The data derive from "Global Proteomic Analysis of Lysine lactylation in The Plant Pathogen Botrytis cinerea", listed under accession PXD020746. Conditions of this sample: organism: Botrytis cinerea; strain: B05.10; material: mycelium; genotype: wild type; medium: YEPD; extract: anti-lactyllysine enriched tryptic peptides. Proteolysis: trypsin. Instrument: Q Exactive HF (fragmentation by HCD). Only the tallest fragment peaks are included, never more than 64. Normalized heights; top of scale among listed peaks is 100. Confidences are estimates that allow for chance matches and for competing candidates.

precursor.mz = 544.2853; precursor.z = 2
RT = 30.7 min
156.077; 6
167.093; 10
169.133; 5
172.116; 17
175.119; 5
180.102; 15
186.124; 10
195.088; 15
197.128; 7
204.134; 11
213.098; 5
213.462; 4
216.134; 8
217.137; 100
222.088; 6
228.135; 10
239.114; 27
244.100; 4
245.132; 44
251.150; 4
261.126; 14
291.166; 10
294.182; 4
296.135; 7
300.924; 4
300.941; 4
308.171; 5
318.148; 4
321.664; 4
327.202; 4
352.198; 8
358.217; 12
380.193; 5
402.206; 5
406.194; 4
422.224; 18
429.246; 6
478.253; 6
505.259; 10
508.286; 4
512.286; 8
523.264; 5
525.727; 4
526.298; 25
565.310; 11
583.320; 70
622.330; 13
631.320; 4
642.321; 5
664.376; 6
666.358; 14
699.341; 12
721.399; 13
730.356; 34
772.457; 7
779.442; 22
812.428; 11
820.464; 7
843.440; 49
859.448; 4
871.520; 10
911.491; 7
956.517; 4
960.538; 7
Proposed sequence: MILM[Oxidation]GPPGAGK
Confidence: near certain
Modifications: oxidation on M4 | Monoisotopic mass: 1086.5566 Da | Precursor error: -0.5 ppm | Share of listed intensity explained: 56% | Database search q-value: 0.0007
Matched peaks:
156.077; 6 n/a
167.093; 10 n/a
169.133; 5 n/a
172.116; 17 n/a
175.119; 5 n/a
180.102; 15 n/a
186.124; 10 y(2)-H2O+
195.088; 15 n/a
197.128; 7 n/a
204.134; 11 y(2)+
213.098; 5 n/a
213.462; 4 n/a
216.134; 8 n/a
217.137; 100 a(2)+
222.088; 6 n/a
228.135; 10 n/a
239.114; 27 n/a
244.100; 4 n/a
245.132; 44 b(2)+
251.150; 4 n/a
261.126; 14 int. LM[Oxidation]
291.166; 10 n/a
294.182; 4 n/a
296.135; 7 n/a
300.924; 4 n/a
300.941; 4 n/a
308.171; 5 n/a
318.148; 4 int. LM[Oxidation]G
321.664; 4 n/a
327.202; 4 n/a
352.198; 8 n/a
358.217; 12 b(3)+
380.193; 5 int. PPGAG
402.206; 5 n/a
406.194; 4 n/a
422.224; 18 y(9)++
429.246; 6 y(5)+
478.253; 6 n/a
505.259; 10 n/a
508.286; 4 n/a
512.286; 8 precursor-CH4SO++
523.264; 5 n/a
525.727; 4 n/a
526.298; 25 y(6)+
565.310; 11 n/a
583.320; 70 y(7)+
622.330; 13 n/a
631.320; 4 n/a
642.321; 5 n/a
664.376; 6 n/a
666.358; 14 y(8)-CH4SO+
699.341; 12 n/a
721.399; 13 n/a
730.356; 34 y(8)+
772.457; 7 n/a
779.442; 22 y(9)-CH4SO+
812.428; 11 n/a
820.464; 7 n/a
843.440; 49 y(9)+
859.448; 4 n/a
871.520; 10 n/a
911.491; 7 n/a
956.517; 4 y(10)+
960.538; 7 n/a